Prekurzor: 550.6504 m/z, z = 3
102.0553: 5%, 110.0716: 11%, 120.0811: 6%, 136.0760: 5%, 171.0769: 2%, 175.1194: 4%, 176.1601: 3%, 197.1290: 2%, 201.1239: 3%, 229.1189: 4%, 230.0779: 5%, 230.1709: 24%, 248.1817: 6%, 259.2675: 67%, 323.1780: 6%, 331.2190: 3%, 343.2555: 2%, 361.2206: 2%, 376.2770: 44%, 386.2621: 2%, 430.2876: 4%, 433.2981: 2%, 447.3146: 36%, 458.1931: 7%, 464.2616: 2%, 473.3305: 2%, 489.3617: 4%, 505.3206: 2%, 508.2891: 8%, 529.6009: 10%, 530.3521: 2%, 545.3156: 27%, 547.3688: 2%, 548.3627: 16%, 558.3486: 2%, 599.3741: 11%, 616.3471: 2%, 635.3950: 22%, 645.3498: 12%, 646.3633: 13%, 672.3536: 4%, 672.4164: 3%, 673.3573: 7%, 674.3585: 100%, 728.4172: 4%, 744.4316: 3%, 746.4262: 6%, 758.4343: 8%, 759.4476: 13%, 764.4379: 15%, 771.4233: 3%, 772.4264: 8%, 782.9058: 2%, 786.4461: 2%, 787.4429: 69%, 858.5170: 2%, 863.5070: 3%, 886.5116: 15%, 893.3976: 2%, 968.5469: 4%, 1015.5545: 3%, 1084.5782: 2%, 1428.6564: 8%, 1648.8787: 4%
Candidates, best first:
* [+229.1629]-TVDEIVESTAK[+229.1629] (99%)
Formula: C66[13C]8H126N14[15N]2O25
Error: +0.3 ppm
Cleavages seen: 10 of 10
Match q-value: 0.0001
From protein: Phosphoglucomutase (pgcA, P18159)
Residues: 571-581
Precursor neutral mass: 1648.929 Da
Matched peaks: 376.2770 is y1 +K[+229.1629], 447.3146 is y2 +A, 548.3627 is y3 +T, 635.3950 is y4 +S, 764.4379 is y5 +E, 863.5070 is y6 +V, 331.2190 is b1 +[+229.1629]-T, 430.2876 is b2 +V, 545.3156 is b3 +D, 674.3585 is b4 +E, 787.4429 is b5 +I, 886.5116 is b6 +V, 1015.5545 is b7 +E, 530.3521 is y3-H2O, 746.4262 is y5-H2O, 1084.5782 is b8-H2O, 646.3633 is a4, 759.4476 is a5, 858.5170 is a6, 201.1239 is int VE-CO, 229.1189 is int VE, 102.0553 is E immonium, 230.1709 is whole tag

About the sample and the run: organism=Bacillus subtilis PY79. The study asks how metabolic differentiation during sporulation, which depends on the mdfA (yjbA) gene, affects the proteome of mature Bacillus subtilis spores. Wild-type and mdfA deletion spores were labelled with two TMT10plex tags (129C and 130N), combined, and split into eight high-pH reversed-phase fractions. Recorded for this sample: strain: PY79; material: mature spores; extract: high pH reversed-phase peptide fraction; fraction: 3. The sample was digested using trypsin. Measured on Orbitrap Fusion.